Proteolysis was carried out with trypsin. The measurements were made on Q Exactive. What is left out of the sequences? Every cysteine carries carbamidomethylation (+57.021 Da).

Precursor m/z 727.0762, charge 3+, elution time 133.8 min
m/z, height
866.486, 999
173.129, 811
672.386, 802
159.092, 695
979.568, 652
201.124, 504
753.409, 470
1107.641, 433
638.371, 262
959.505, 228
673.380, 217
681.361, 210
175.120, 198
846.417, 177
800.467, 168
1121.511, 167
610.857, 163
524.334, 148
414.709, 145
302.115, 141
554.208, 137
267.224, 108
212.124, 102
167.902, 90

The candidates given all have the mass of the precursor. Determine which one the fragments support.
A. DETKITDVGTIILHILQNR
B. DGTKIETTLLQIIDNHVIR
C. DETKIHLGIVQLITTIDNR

Answer: B (DGTKIETTLLQIIDNHVIR). Counting the matched b and y ions gives 1 for A, 10 for B and 1 for C.

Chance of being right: 0.99
Ions assigned: 175.120 y1, 414.709 b8-H2O^2+, 524.334 y4, 610.857 y10^2+, 638.371 y5, 753.409 y6, 846.417 b8, 866.486 y7, 959.505 b9, 979.568 y8, 1107.641 y9